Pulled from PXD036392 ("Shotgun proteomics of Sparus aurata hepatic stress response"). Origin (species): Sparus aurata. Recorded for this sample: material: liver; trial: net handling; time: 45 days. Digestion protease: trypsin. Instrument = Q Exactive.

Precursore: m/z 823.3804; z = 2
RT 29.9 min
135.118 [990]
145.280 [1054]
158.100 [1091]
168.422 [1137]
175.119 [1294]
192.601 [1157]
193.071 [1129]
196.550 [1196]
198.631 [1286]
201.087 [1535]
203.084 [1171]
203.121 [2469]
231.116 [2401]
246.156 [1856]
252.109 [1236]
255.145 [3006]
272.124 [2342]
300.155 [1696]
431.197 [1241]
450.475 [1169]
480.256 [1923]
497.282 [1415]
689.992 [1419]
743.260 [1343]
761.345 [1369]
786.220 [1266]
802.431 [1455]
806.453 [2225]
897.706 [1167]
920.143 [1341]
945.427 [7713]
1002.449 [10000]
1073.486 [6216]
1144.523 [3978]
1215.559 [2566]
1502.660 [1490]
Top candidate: MVAEAAAGPSQEEEAR (confidence 0.99)
Molecular formula: C66H108N20O27S
Calculated mass: 1644.7413 Da
Precursor mass error: +3.0 ppm
Bonds covered: 9 of 15
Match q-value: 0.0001
Organism: Sparus aurata
Measured neutral mass: 1644.746 Da
Assignments: 175.119 y1, 201.087 internal AE, 203.121 a2, 231.116 b2, 246.156 y2, 272.124 internal AEA, 300.155 internal VAE, 431.197 b4, 761.345 y6, 945.427 y8, 1002.449 y9, 1073.486 y10, 1144.523 y11, 1215.559 y12